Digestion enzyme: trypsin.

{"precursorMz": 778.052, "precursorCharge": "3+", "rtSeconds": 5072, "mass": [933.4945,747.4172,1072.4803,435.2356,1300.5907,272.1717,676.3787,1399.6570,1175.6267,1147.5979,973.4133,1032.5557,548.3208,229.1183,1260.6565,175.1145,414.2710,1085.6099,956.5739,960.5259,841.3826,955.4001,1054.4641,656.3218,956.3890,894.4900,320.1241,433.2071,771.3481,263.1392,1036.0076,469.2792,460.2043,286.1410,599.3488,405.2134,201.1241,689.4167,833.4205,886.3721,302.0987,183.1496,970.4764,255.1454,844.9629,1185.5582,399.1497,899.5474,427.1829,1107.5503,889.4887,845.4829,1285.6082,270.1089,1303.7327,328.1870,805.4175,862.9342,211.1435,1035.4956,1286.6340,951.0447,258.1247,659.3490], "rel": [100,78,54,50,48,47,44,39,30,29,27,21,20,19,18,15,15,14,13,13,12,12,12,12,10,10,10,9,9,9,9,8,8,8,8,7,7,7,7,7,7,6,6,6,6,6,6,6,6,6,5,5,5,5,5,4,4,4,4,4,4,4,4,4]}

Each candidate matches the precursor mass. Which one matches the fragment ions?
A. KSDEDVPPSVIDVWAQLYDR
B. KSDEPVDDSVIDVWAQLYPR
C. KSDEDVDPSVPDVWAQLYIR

B fits best. In terms of matched b and y ions, the counts are 2 for A, 18 for B and 5 for C.

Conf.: 99%
Ion assignments:
| m/z | ion |
|---|---|
| 933.4945 | y7 |
| 747.4172 | y6 |
| 1072.4803 | b10 |
| 435.2356 | y3 |
| 1300.5907 | b12 |
| 272.1717 | y2 |
| 676.3787 | y5 |
| 1399.6570 | b13 |
| 1147.5979 | y9 |
| 973.4133 | b9 |
| 1032.5557 | y8 |
| 548.3208 | y4 |
| 229.1183 | internal-ID |
| 1260.6565 | y10 |
| 955.4001 | b9-H2O |
| 1054.4641 | b10-H2O |
| 656.3218 | b6 |
| 956.3890 | b9-NH3 |
| 771.3481 | b7 |
| 460.2043 | b4 |
| 405.2134 | internal-QLY |
| 201.1241 | internal-ID-CO |
| 886.3721 | b8 |
| 255.1454 | y2-NH3 |
| 1185.5582 | b11 |
| 427.1829 | internal-PVDD |
| 328.1870 | internal-VID |
| 258.1247 | internal-WA |
| 659.3490 | y5-NH3 |